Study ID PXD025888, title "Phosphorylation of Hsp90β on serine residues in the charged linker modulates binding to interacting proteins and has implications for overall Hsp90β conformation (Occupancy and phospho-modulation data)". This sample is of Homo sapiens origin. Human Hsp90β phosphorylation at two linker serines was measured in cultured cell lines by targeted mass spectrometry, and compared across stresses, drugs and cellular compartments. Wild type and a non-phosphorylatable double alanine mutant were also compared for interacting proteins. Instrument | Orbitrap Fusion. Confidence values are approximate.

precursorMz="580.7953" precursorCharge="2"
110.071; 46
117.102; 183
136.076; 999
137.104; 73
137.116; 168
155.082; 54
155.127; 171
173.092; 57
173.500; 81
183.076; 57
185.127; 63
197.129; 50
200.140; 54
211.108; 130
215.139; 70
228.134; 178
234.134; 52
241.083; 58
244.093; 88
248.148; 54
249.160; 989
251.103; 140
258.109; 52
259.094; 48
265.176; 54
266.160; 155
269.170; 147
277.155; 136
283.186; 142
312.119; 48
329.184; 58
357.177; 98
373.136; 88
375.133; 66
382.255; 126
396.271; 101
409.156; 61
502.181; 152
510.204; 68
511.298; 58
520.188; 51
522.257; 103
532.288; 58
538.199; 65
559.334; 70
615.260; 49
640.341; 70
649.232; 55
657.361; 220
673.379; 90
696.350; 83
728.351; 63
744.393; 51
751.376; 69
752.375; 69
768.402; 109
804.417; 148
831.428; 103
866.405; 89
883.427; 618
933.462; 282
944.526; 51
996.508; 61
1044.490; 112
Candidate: VQEMNYIQK[Label:13C(6)15N(2)] - near certain, 99%
Chemical formula: C44[13C]6H81N11[15N]2O16S | Explained intensity: 40% | Species: Homo sapiens | Order taken from the database: V1-Q2
Ions assigned: 136.076 [Y immonium], 933.462 [y7], 228.134 [b2], 155.127 [y1], 137.116 [y1-18], 266.160 [y2-17], 804.417 [y6], 283.186 [y2], 211.108 [b2-17], 1044.490 [y8-17], 522.257 [y8-18(2+)], 396.271 [y3], 357.177 [b3], 673.379 [y5], 559.334 [y4], 375.133 [internal-EMN], 538.199 [internal-EMNY], 409.156 [internal-MNY], 329.184 [a3], 265.176 [y2-18], 200.140 [a2]